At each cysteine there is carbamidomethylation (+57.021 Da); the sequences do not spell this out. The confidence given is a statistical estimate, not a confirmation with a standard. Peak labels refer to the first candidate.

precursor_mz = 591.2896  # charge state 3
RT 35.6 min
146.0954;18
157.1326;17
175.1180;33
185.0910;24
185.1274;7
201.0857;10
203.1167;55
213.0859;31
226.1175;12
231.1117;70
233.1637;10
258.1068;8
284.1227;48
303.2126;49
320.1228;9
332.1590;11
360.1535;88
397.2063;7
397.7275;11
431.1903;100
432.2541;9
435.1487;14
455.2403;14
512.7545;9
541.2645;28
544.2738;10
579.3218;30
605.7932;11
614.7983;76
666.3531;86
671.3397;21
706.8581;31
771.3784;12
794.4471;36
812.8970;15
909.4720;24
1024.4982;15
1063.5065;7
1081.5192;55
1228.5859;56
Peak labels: b4+ 431.19, b3+ 360.15, y5+ 666.35, y10++ 614.80, b2+ 231.11, y10+ 1228.59, y9+ 1081.52, a2+ 203.12, y2+ 303.21, y6+ 794.45, y1+ 175.12, y12++ 706.86, y4+ 579.32, y9++ 541.26, y7+ 909.47, y11++ 671.34, a1+ 146.10, int. AI-CO 157.13, y8+ 1024.50, y7++ 455.24, int. FGDD 435.15, y13++ 771.38, y10-H2O++ 605.79, a3+ 332.16, y6++ 397.73, b5+ 544.27, int. EA 201.09, y3+ 432.25, y8++ 512.75, int. FGD 320.12, int. GEA 258.11, int. AI 185.13, y9-H2O+ 1063.51
Sequence: [+26.0157]-FGEAIFGDDKSFEKR [0.80]
Observed mass: 1770.847 Da

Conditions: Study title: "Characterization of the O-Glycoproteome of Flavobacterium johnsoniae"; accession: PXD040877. The sample was sourced from Flavobacterium johnsoniae UW101. Recorded for this sample: strain: UW101; material: soluble fraction; extract: SDS-PAGE gel bands, trypsin digest. Digestion protease: trypsin. MS instrument: Orbitrap Fusion Lumos.